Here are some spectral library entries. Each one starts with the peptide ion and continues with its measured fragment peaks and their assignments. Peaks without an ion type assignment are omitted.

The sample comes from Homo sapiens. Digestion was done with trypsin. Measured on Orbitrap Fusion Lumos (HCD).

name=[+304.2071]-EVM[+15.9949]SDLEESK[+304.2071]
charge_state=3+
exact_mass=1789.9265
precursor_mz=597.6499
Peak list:
(215.1387 : 5) <int. LE-CO>
(241.0816 : 7) <int. EE-H2O>
(243.1337 : 11) <int. LE>
(259.0923 : 6) <int. EE>
(269.6796 : 7) <y2^2>
(305.2142 : 7) <whole tag>
(350.1014 : 4) <int. M[+15.9949]SD>
(434.2572 : 25) <b1>
(451.3202 : 47) <y1>
(505.3309 : 5) <a2>
(515.3148 : 5) <b2-H2O>
(533.3257 : 79) <b2>
(538.3522 : 80) <y2>
(616.3627 : 7) <b3-CH4SO>
(649.3842 : 14) <y3-H2O>
(667.3948 : 57) <y3>
(680.3610 : 28) <b3>
(767.3928 : 7) <b4>
(778.4268 : 13) <y4-H2O>
(796.4370 : 28) <y4>
(818.4214 : 30) <b5-CH4SO>
(864.4090 : 5) <b5-H2O>
(882.4194 : 100) <b5>
(909.5212 : 5) <y5>
(931.5059 : 5) <b6-CH4SO>
(995.5032 : 14) <b6>
(1124.5452 : 5) <b7>
Posterior probability: 0.99

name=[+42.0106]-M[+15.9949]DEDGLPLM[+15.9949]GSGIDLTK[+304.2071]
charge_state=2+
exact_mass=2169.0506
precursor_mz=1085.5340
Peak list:
(183.1488 : 30) <int. LP-CO>
(190.0529 : 66) <b1>
(211.1436 : 18) <int. LP>
(245.0764 : 47) <int. DE>
(305.0798 : 26) <b2>
(305.2142 : 14) <whole tag>
(358.1791 : 43) <int. PLM[+15.9949]>
(360.1034 : 19) <int. DED>
(417.1248 : 87) <int. DEDG>
(434.1227 : 20) <b3>
(451.3201 : 91) <y1>
(549.1492 : 18) <b4>
(552.3677 : 63) <y2>
(588.1600 : 14) <b5-H2O>
(606.1706 : 46) <b5>
(665.4523 : 55) <y3>
(694.4092 : 27) <y11-CH4SO^2>
(726.4084 : 38) <y11^2>
(780.4788 : 80) <y4>
(893.5624 : 16) <y5>
(950.5852 : 38) <y6>
(1037.6167 : 15) <y7>
(1094.6381 : 67) <y8>
(1177.6750 : 26) <y9-CH4SO>
(1241.6714 : 14) <y9>
(1387.8110 : 100) <y11-CH4SO>
(1451.8104 : 71) <y11>
Posterior probability: 0.99

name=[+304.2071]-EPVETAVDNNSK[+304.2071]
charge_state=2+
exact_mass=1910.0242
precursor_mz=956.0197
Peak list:
(305.2141 : 17) <whole tag>
(406.2619 : 16) <a1>
(434.2571 : 100) <b1>
(451.3199 : 15) <y1>
(538.3518 : 14) <y2>
(630.3785 : 13) <b3>
(759.4204 : 11) <b4>
(766.4377 : 18) <y4>
(881.4637 : 13) <y5>
Posterior probability: 0.99

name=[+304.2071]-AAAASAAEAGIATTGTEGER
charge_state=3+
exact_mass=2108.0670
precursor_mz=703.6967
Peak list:
(173.0920 : 6) <int. AT>
(175.1189 : 17) <y1>
(183.0763 : 6) <int. AE-H2O>
(201.0869 : 27) <int. AE>
(272.1240 : 9) <int. AAE>
(361.1830 : 20) <y3>
(376.2518 : 8) <b1>
(447.2890 : 12) <b2>
(518.3262 : 32) <b3>
(589.3633 : 40) <b4>
(591.2733 : 9) <y5>
(648.2947 : 41) <y6>
(658.3847 : 50) <b5-H2O>
(676.3950 : 37) <b5>
(729.4218 : 17) <b6-H2O>
(747.4322 : 47) <b6>
(749.3420 : 31) <y7>
(818.4692 : 33) <b7>
(850.3893 : 69) <y8>
(903.4163 : 14) <y9-H2O>
(921.4261 : 100) <y9>
(947.5112 : 19) <b8>
(1018.5482 : 9) <b9>
(1034.5104 : 17) <y10>
(1073.5212 : 8) <y11-H2O>
(1075.5693 : 25) <b10>
(1091.5314 : 60) <y11>
(1162.5680 : 22) <y12>
(1291.6106 : 9) <y13>
Posterior probability: 0.99

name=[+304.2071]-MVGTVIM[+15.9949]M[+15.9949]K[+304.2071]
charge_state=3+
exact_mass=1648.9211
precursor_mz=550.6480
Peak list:
(305.2142 : 15) <whole tag>
(341.1999 : 16) <y3-CH4SO^2>
(373.1990 : 37) <y3^2>
(397.7421 : 18) <y4-CH4SO^2>
(429.7413 : 10) <y4^2>
(436.2551 : 27) <b1>
(451.3201 : 68) <y1>
(534.3571 : 43) <y2-CH4SO>
(535.3234 : 25) <b2>
(592.3448 : 30) <b3>
(598.3555 : 48) <y2>
(665.3974 : 12) <a4>
(675.3817 : 53) <b4-H2O>
(681.3926 : 46) <y3-CH4SO>
(693.3921 : 100) <b4>
(745.3906 : 25) <y3>
(764.4654 : 16) <a5>
(774.4501 : 29) <b5-H2O>
(792.4603 : 92) <b5>
(905.5439 : 21) <b6>
Posterior probability: 0.99